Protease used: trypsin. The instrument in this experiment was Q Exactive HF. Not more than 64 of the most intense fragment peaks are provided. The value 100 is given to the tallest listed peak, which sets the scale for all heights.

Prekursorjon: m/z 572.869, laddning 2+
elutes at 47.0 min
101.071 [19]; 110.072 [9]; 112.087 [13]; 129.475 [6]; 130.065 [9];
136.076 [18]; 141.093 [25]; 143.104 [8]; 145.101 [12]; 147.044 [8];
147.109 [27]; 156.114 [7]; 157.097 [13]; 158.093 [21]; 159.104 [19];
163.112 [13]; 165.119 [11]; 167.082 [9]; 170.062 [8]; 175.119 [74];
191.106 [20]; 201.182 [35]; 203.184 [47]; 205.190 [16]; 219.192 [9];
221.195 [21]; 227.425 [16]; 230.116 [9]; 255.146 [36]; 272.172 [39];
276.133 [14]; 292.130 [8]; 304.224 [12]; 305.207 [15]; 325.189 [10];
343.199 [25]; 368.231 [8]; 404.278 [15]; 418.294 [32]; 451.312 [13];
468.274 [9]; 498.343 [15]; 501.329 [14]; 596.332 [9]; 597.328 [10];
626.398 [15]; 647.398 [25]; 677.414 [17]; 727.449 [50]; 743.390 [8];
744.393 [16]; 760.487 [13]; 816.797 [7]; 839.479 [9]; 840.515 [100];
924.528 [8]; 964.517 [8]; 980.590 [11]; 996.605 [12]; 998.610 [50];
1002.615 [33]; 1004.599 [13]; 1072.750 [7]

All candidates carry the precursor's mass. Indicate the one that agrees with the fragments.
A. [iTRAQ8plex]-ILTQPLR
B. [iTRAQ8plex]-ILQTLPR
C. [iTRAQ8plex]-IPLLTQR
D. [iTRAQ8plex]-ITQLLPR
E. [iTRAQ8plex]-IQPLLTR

D: [iTRAQ8plex]-ITQLLPR. The matched b and y ions number 4 for A, 5 for B, 3 for C, 8 for D and 3 for E.

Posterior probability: 0.99
Fragment assignments:
101.071 → immonium Q
112.087 → immonium R-NH3
158.093 → y1-NH3
175.119 → y1
255.146 → y2-NH3
272.172 → y2
325.189 → TQL-H2O internal
343.199 → TQL internal
368.231 → y3-NH3
418.294 → b1
498.343 → y4
501.329 → b2-H2O
626.398 → y5
647.398 → b3
727.449 → y6
760.487 → b4